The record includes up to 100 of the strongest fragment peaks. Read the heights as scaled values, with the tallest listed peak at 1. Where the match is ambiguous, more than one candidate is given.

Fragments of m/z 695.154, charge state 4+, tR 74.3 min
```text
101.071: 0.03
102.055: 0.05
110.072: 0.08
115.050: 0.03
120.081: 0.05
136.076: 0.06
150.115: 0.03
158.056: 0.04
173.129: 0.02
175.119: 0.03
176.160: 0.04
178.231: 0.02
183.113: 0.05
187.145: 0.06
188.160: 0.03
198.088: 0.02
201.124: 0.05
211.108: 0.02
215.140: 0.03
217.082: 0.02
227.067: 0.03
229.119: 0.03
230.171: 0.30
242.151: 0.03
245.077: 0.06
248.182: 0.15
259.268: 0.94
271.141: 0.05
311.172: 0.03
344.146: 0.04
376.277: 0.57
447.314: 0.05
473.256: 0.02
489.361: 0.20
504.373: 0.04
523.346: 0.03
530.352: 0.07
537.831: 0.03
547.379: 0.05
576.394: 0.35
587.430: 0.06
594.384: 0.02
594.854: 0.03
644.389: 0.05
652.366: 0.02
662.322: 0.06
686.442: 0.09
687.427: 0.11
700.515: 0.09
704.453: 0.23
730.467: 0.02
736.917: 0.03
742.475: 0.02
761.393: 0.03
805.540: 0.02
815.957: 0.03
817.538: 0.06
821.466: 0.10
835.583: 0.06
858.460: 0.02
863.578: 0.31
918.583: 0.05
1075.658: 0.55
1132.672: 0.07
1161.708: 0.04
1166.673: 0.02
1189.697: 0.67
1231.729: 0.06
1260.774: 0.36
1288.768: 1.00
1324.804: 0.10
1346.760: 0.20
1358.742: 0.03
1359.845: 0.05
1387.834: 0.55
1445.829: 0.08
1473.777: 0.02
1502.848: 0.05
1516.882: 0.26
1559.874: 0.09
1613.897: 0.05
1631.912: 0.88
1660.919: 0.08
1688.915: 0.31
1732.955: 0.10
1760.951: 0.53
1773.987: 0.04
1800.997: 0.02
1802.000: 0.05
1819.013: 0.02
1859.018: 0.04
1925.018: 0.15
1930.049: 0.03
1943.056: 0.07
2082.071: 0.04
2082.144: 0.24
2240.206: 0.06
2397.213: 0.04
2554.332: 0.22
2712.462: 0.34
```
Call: [+229.1629]-K[+229.1629]LYPN[+0.9840]GGVVEDEVTLQSIK[+229.1629] (98%)
Chemical formula: C117[13C]12H212N25[15N]3O38 | Calculated mass: 2776.5831 Da | Share of listed intensity explained: 64% | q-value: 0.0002 | Organism: Bacillus subtilis | Measured neutral mass: 2776.587 Da
Ion assignments: 376.28 (y1+); 489.36 (y2+); 576.39 (y3+); 704.45 (y4+); 817.54 (y5+); 918.58 (y6+); 587.43 (b1+); 700.52 (b2+); 863.58 (b3+); 1075.66 (b5+); 1132.67 (b6+); 1189.70 (b7+); 1288.77 (b8+); 1387.83 (b9+); 1516.88 (b10+); 1631.91 (b11+); 1760.95 (b12+); 686.44 (y4-H2O+); 687.43 (y4-NH3+); 1613.90 (b11-H2O+); 1943.06 (b14-H2O+); 835.58 (a3+); 1161.71 (a7+); 1260.77 (a8+); 1359.85 (a9+); 1732.96 (a12+); 115.05 (internal GG); 173.13 (internal VT-CO); 183.11 (internal VT-H2O); 187.15 (internal TL-CO); 201.12 (internal VT); 211.11 (internal VE-H2O); 215.14 (internal TL); 217.08 (internal ED-CO); 227.07 (internal ED-H2O); 229.12 (internal VE); 242.15 (internal LQ); 245.08 (internal ED); 344.15 (internal VED); 101.07 (imm Q); 102.06 (imm E); 136.08 (imm Y); 230.17 (tag ion)

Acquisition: The specimen is from Bacillus subtilis PY79. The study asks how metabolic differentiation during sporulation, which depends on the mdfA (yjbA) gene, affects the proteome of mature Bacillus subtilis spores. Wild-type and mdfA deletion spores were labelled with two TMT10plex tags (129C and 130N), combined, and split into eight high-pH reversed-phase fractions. Conditions of this sample: strain: PY79; material: mature spores; extract: high pH reversed-phase peptide fraction; fraction: 4. enzyme=trypsin. The mass spectrometer used for acquisition was Orbitrap Fusion.